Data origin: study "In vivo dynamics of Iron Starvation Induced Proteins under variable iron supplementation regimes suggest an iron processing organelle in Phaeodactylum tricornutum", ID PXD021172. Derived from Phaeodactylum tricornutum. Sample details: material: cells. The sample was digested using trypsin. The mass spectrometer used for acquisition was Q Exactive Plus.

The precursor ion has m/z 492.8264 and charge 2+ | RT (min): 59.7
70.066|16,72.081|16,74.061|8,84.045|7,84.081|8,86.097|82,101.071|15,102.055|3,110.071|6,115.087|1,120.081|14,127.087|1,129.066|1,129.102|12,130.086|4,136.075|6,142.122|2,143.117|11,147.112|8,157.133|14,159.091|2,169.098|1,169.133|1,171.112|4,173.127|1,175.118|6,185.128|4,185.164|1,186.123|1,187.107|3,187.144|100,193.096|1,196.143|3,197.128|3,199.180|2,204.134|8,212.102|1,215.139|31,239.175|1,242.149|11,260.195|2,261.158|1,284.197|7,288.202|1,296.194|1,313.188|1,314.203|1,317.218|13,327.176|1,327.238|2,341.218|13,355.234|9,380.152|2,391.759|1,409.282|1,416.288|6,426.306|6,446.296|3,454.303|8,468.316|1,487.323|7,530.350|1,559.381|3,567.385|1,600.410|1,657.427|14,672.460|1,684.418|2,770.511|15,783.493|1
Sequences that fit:
- TLLGIAVLGK	almost certain
Modifications: none; Elemental formula: C46H85N11O12; Mass error: +0.3 ppm; Matched intensity: 76%; Backbone bonds with an ion: 8 of 9; Source protein: Trafficking protein particle complex subunit 2-like protein (PHATRDRAFT_37525, B7G310); Protein positions: 2-11; Organism: Phaeodactylum tricornutum
Fragment ions: y1 147.112; y2 204.134; y3 317.218; y4 416.288; y5 487.323; y6 600.410; y7 657.427; y8 770.511; b2 215.139; y1-H2O 129.102; y1-NH3 130.086; y2-H2O 186.123; y2-NH3 187.107; b2-H2O 197.128; a1 74.061; a2 187.144; internal LG-CO 143.117; internal IA-CO 157.133; internal LG 171.112; internal IA 185.128; internal GIA 242.149; internal LLG 284.197; internal GIAV 341.218; internal LGIA 355.234; immonium V 72.081; immonium K-NH3 84.081; immonium L/I 86.097